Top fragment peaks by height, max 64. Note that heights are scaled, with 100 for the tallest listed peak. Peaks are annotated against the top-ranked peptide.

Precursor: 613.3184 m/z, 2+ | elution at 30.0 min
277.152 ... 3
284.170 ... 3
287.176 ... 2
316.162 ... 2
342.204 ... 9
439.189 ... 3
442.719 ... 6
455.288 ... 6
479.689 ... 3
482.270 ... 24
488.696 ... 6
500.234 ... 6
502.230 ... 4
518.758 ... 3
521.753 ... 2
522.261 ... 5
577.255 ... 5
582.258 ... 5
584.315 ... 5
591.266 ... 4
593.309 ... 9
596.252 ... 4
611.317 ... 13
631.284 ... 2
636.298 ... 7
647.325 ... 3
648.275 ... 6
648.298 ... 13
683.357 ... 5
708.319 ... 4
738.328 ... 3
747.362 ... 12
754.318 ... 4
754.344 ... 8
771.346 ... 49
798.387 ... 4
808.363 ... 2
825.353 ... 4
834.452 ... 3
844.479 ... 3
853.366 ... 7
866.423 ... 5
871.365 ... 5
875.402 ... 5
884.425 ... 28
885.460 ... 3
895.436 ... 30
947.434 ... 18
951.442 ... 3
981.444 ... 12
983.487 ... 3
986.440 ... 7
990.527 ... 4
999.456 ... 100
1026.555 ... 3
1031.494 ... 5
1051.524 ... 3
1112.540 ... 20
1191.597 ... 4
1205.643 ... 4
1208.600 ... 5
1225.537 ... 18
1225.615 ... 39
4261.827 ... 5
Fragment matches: 284.170 = y2 | 342.204 = b3 | 442.719 = y7 2+ | 455.288 = b4 | 482.270 = y4 | 500.234 = y8 2+ | 502.230 = internal-IDLC(+57.02) | 593.309 = y5-H2O | 611.317 = y5 | 754.318 = y6-NH3 | 771.346 = y6 | 866.423 = y7-H2O | 884.425 = y7 | 981.444 = y8-H2O | 999.456 = y8 | 1112.540 = y9
Potential peptides:
1) LIDLC(+57.02)EPTHK 99%
Modifications: carbamidomethylation on C5 | Formula: C53H88N14O17S | Calculated mass: 1224.6173 Da | Precursor error: +4.1 ppm | Matched intensity: 50% | Backbone bonds with an ion: 7 of 9 | Observed mass: 1224.622 Da

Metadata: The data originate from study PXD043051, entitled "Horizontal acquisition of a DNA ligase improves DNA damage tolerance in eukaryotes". The material is from Adineta vaga. The sample: material: whole animal soluble protein extract. The proteins were cleaved with trypsin. The peptides were measured on timsTOF Pro.